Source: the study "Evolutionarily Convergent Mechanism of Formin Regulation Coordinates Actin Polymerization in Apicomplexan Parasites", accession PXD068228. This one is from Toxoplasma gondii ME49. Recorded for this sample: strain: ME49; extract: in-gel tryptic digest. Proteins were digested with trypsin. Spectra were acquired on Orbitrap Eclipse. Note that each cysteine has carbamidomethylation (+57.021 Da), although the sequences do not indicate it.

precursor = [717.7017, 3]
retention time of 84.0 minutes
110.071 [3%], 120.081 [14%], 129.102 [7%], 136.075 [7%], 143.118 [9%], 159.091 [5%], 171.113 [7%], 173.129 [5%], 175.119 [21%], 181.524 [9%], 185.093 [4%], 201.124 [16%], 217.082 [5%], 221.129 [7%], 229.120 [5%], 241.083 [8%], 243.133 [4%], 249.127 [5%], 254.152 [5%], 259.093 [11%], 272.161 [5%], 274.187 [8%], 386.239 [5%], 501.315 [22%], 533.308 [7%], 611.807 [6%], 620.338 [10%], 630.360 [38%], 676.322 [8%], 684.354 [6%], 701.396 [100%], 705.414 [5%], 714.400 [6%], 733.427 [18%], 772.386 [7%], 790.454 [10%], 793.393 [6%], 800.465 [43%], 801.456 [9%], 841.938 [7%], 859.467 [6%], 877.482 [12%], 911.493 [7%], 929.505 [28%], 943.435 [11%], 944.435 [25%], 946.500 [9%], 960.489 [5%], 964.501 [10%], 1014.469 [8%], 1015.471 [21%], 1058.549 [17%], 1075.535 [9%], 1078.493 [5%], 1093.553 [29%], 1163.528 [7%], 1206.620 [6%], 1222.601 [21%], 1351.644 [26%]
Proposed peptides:
1) KGTVFSLGSSEEEVAENLVR | near certain
Elemental formula: C92H151N25O34; Calculated mass: 2150.0855 Da; Share of listed intensity explained: 74%; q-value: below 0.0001; Source protein: ubiquitinyl hydrolase 1 (TGME49_246090, A0A125YZJ4); Position in protein: 270-289; Protein's organism: Toxoplasma gondii; Neutral mass: 2150.083 Da; Residues whose order the peaks leave open: K1-V4, N17-L18
Fragment assignments: 701.396 -> y6, 800.465 -> y7, 630.360 -> y5, 1093.553 -> b11, 929.505 -> y8, 1351.644 -> b13, 501.315 -> y4, 175.119 -> y1, 1222.601 -> b12, 733.427 -> b7, 1058.549 -> y9, 201.124 -> int(TV), 120.081 -> imm F, 877.482 -> b9, 259.093 -> int(EE), 964.501 -> b10, 790.454 -> b8, 620.338 -> b6, 946.500 -> b10-H2O, 1075.535 -> b11-H2O, 143.118 -> int(LG-CO), 676.322 -> b13++, 274.187 -> y2, 241.083 -> int(EE-H2O), 911.493 -> y8-H2O, 171.113 -> int(LG), 533.308 -> b5, 859.467 -> b9-H2O, 611.807 -> b12++, 386.239 -> b4, 229.120 -> int(EV), 173.129 -> int(TV-CO), 217.082 -> int(SE)